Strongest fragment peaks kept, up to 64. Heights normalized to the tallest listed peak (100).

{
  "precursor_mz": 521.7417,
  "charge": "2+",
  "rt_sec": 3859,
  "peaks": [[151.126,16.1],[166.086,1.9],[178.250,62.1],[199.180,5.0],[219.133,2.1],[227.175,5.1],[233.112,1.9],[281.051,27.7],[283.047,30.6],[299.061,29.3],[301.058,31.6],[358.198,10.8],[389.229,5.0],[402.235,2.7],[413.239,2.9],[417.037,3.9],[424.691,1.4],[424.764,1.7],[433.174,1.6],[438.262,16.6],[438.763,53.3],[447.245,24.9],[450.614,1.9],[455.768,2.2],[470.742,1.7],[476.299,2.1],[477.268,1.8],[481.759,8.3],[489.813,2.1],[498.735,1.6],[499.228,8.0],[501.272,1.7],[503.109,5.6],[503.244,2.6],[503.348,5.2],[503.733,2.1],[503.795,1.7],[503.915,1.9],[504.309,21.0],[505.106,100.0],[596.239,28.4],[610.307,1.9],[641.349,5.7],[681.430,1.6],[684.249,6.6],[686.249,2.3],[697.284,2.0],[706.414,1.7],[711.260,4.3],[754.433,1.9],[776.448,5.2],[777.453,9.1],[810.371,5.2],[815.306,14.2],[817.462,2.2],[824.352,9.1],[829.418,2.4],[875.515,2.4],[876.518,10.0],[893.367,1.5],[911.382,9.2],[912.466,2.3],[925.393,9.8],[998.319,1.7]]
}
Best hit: GVM[+15.9949]EYDLSL
P(correct): 0.90
PTMs: oxidation on M3 | Error: -0.0 ppm | Backbone bonds with an ion: 5 of 8 | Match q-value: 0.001 | Protein match: Clustered mitochondria protein homolog (CLUH, O75153) | Residues: 1116-1124 | Taxon: Homo sapiens | Stretches of unproven order: G1-E4
Interpreted peaks:
| m/z | ion |
|---|---|
| 596.239 | b5 |
| 447.245 | y4 |
| 911.382 | b8 |
| 824.352 | b7 |
| 711.260 | b6 |
| 219.133 | y2 |
| 610.307 | y5 |
| 433.174 | b4 |
| 893.367 | b8-H2O |

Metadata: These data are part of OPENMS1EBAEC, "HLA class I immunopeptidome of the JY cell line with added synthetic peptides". Species of origin: Homo sapiens. Recorded for this sample: strain: JY cell line. No protease step here; the peptides were measured undigested. Fragmentation was done with CID.